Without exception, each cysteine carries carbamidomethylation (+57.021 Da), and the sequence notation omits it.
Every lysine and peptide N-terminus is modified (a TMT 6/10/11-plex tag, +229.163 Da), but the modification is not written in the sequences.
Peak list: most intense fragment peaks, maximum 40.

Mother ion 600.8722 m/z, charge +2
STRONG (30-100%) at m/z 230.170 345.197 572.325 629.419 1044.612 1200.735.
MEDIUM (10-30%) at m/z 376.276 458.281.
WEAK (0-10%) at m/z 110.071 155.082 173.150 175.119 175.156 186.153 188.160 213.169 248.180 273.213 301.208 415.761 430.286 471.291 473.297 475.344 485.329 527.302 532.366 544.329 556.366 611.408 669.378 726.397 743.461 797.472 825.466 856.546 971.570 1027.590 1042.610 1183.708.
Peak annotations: 376.276 = y1 +K | 475.344 = y2 +V | 532.366 = y3 +G | 629.419 = y4 +P | 743.461 = y5 +N | 856.546 = y6 +L | 345.197 = b1 +D | 458.281 = b2 +L | 572.325 = b3 +N | 669.378 = b4 +P | 726.397 = b5 +G | 825.466 = b6 +V | 611.408 = y4-18 | 430.286 = a2 | 544.329 = a3 | 797.472 = a6 | 1200.735 = prec | 155.082 = internal PG | 230.170 = tag ion
Suggested sequence: DLNPGVK
Confidence in the match: 99%
Also possible: nothing close
Elemental formula: C48[13C]8H95N11[15N]2O15 | Calculated mass: 1199.7280 Da | Precursor mass error: +1.6 ppm | Matched intensity: 76% | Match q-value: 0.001 | From protein: LIM and cysteine-rich domains protein 1 (LMCD1, Q9NZU5) | Residues: 7-13 | Organism: Homo sapiens | Observed mass: 1199.730 Da | Order not fixed by the main ion series: none

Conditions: The sample was taken from Homo sapiens. Sample conditions: material: esophageal biopsy; multiplexed: Barrett's esophagus, paired adjacent normal and non-Barrett's control biopsies. The digest was prepared with trypsin. Mass spectrometer: Q Exactive HF-X. Where isotope peaks gave a fragment's charge, it was converted to its singly charged m/z.